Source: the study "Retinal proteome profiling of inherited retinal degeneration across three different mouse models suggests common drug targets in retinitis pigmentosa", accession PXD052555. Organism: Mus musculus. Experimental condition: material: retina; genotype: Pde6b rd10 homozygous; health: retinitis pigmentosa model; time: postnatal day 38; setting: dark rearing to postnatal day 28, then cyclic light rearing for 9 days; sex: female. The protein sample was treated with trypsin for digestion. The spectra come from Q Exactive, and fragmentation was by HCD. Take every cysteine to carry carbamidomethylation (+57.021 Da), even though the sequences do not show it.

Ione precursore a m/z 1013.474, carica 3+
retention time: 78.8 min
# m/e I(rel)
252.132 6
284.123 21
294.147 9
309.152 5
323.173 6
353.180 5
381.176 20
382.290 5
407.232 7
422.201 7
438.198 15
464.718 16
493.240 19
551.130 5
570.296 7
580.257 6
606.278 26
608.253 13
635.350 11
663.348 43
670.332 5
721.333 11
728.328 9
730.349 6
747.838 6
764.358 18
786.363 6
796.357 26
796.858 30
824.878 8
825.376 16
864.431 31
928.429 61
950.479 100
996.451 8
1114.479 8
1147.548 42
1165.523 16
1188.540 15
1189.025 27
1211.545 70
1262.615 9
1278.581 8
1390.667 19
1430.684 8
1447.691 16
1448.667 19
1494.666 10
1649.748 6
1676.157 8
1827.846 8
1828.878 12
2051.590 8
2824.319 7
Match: GLP(ox)GPPGAP(ox)GPQGFQGPPGEPGEP(ox)GGSGPMGPR (long shot)
Precursor neutral mass: 3037.400 Da
Ion assignments: internal GPP = 252.132 | internal PGE = 284.123 | b4-H2O = 323.173 | internal PPGE = 381.176 | internal P(ox)GPPG = 422.201 | internal PGEPG = 438.198 | y10^2 = 464.718 | internal P(ox)GPPGA = 493.240 | y13^2 = 606.278 | a8 = 635.350 | b8 = 663.348 | y16^2 = 747.838 | y17^2 = 796.357 | y17^2+i = 796.858 | y18^2 = 824.878 | y10 = 928.429 | y12 = 1114.479 | y25^2 = 1188.540 | y13 = 1211.545 | b14 = 1262.615 | b15 = 1390.667 | b16-NH3 = 1430.684 | b16 = 1447.691 | y16 = 1494.666 | b20 = 1827.846